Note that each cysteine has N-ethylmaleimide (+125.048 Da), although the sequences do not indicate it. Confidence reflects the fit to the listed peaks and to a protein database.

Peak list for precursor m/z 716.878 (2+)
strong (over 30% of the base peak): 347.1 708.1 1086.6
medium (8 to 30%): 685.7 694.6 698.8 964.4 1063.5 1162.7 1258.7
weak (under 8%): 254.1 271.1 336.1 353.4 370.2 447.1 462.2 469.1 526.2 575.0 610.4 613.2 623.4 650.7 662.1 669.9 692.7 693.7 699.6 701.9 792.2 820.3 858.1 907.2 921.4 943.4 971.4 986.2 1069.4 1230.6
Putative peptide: NRVVGSGTSLDTAR, firm
PTMs: none; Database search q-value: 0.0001; Measured neutral mass: 1431.741 Da; Stretches of unproven order: N1-R2, G7-T8, S9-L10, T12-A13
Assigned peaks: b2-NH3+ 254.1 | b2+ 271.1 | y3+ 347.1 | b3+ 370.2 | y4+ 462.2 | b4+ 469.1 | b5+ 526.2 | b6+ 613.2 | y6+ 662.1 | precursor-H2O++ 708.1 | y8+ 820.3 | a10+ 943.4 | y10+ 964.4 | b10+ 971.4 | y11+ 1063.5 | b11-NH3+ 1069.4 | b11+ 1086.6 | y12+ 1162.7 | a13+ 1230.6 | b13+ 1258.7

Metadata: Digestion protease: trypsin. Instrument = Orbitrap Fusion Lumos; fragmentation = CID. Fragments were measured at unit resolution, so match them within 0.5 m/z.